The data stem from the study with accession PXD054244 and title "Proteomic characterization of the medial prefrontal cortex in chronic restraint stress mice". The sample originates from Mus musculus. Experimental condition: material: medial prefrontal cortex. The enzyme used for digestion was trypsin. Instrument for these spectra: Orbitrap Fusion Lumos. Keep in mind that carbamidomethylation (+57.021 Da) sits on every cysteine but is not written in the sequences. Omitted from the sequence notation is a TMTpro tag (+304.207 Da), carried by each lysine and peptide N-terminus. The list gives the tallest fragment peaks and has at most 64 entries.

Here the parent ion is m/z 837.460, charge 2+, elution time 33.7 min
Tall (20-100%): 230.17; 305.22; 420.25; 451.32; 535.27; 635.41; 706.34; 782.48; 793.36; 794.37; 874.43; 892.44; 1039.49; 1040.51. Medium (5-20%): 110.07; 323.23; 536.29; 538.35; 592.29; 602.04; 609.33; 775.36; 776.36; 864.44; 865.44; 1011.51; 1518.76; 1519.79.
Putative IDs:
- DDGNSVFPSK	firm
Modifications: only the fixed ones
Chemical formula: C61[13C]14H118N14[15N]4O24
Bond coverage: 9 of 9
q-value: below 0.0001
Taxon: Mus musculus
Observed mass: 1672.905 Da
Residues the ladder does not order: none
Matched peaks: 305.22 = tag ion, 420.25 = b1, 451.32 = y1, 535.27 = b2, 538.35 = y2, 592.29 = b3, 635.41 = y3, 706.34 = b4, 775.36 = b5-18, 782.48 = y4, 793.36 = b5, 864.44 = a6, 874.43 = b6-18, 892.44 = b6, 1011.51 = a7, 1039.49 = b7